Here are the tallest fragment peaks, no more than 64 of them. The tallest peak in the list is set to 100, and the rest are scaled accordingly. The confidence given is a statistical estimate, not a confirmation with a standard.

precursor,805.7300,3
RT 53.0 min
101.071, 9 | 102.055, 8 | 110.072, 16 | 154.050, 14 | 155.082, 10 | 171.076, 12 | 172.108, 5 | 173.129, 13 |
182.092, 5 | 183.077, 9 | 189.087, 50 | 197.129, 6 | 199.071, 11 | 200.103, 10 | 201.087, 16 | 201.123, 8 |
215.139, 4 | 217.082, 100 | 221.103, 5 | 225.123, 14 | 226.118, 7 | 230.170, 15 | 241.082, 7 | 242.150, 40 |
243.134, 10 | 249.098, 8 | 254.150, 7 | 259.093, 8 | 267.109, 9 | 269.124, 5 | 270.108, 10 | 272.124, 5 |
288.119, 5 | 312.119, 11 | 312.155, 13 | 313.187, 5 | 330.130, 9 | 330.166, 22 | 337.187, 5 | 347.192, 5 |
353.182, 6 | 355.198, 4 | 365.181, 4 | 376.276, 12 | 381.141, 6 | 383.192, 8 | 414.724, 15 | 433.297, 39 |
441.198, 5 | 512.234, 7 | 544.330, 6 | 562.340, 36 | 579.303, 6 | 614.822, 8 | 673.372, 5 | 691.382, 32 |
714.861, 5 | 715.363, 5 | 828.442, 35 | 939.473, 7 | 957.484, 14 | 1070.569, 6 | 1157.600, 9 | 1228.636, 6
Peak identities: 376.276 is y1, 433.297 is y2, 562.340 is y3, 691.382 is y4, 828.442 is y5, 414.724 is y5++, 957.484 is y6, 1070.569 is y7, 1157.600 is y8, 579.303 is y8++, 1228.636 is y9, 614.822 is y9++, 714.861 is y11++, 217.082 is b2, 330.166 is b3, 544.330 is y3-H2O, 673.372 is y4-H2O, 337.187 is y4-H2O++, 939.473 is y6-H2O, 199.071 is b2-H2O, 312.155 is b3-H2O, 441.198 is b4-NH3, 512.234 is b5-NH3, 189.087 is a2, 172.108 is internal QA-CO, 173.129 is internal SL-CO, 183.077 is internal EA-H2O, 200.103 is internal QA, 201.087 is internal EA, 201.123 is internal SL, 215.139 is internal EL-CO, 225.123 is internal EL-H2O, 241.082 is internal EE-H2O, 242.150 is internal LQ, 243.134 is internal EL, 249.098 is internal EH-H2O, 259.093 is internal EE, 267.109 is internal EH, 270.108 is internal EAS-H2O, 272.124 is internal AEA, 288.119 is internal EAS, 312.119 is internal EEA-H2O, 313.187 is internal LQA, 330.130 is internal EEA, 101.071 is imm Q, 102.055 is imm E, 110.072 is imm H, 230.170 is tag ion, 715.363 is y11++ isotope
Hits:
1. SELQASLEEAEASLEHEEGK[+229.1629]	near certain
Modified residues: a TMT 6/10/11-plex tag on K20
Monoisotopic mass: 2414.1652 Da
Matched intensity: 87%
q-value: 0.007
Protein: Myosin-4 (Myh4, Q5SX39)
Protein positions: 1542-1561
Species: Mus musculus
Order taken from the database: S1-E2, Q4-E9, A10-E11

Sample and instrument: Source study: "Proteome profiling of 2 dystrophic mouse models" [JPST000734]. The sample was prepared from Mus musculus. Recorded for this sample: strain: C57BL/6 background; material: tibialis anterior muscle; health: mixed: healthy and Duchenne muscular dystrophy models; time: 16 weeks of age; multiplexed genotypes: wild type, mdx, mdx52 (3 mice each); fraction: IEF fraction 23. Proteins were cut into peptides with trypsin. For these measurements the instrument was Q Exactive and fragmentation was done by HCD.